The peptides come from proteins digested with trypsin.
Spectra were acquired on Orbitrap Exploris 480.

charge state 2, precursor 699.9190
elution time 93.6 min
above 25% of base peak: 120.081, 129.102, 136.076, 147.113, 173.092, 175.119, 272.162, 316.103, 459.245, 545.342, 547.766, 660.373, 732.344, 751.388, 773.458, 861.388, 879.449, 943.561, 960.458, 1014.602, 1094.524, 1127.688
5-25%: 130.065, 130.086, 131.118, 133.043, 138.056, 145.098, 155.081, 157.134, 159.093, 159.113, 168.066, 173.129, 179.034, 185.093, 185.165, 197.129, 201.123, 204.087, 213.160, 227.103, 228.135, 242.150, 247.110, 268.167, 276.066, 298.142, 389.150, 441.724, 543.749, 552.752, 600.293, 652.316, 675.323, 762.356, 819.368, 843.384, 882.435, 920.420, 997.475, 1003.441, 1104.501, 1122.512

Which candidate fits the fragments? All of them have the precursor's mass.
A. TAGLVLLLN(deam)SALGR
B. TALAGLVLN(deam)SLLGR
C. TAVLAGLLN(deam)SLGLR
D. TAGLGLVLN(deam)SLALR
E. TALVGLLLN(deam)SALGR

C, i.e. TAVLAGLLN(deam)SLGLR. The b and y ion matches total 2 for A, 5 for B, 9 for C, 2 for D and 3 for E.

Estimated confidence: 99%
Peaks accounted for: 145.098: a(2); 155.081: b(2)-H2O; 173.092: b(2); 175.119: y(1); 242.150: int LAG; 272.162: b(3); 545.342: y(5); 660.373: y(6); 773.458: y(7); 943.561: y(9); 1014.602: y(10); 1127.688: y(11)